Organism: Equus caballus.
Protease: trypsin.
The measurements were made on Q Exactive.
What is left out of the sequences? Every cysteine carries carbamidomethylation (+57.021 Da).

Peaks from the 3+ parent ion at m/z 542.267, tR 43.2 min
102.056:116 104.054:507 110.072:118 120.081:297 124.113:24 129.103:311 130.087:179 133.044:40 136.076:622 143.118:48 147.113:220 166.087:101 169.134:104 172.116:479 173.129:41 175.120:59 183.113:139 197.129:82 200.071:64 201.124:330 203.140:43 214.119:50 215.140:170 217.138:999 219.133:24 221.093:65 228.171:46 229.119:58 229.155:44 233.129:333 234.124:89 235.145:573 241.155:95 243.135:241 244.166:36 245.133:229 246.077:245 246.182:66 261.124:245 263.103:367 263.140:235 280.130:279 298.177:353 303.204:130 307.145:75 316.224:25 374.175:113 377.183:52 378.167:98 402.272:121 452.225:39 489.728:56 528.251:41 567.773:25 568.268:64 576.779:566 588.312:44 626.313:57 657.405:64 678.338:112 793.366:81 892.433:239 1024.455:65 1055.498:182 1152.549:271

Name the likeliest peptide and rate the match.
MLEVPYVDRNTCK
Conf.: 0.99
Other contenders: -

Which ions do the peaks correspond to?
102.056 immonium E
104.054 immonium M
129.103 y1-H2O
130.087 y1-NH3
133.044 immonium C(cam)
136.076 immonium Y
147.113 y1
169.134 int VP-CO
197.129 int VP
201.124 int EV-CO
215.140 int LE-CO
217.138 a2
229.119 int EV
233.129 int PY-CO
235.145 int YV-CO
243.135 int LE
245.133 b2
261.124 int PY
263.140 int YV
307.145 y2
374.175 b3
378.167 int YVD
528.251 y8^2+
567.773 y9-H2O^2+
568.268 y9-NH3^2+
576.779 y9^2+
626.313 y10^2+
678.338 y5
793.366 y6
892.433 y7
1055.498 y8
1152.549 y9

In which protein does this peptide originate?
Coagulation factor X (F10, F6TDH5), residues 380 to 392.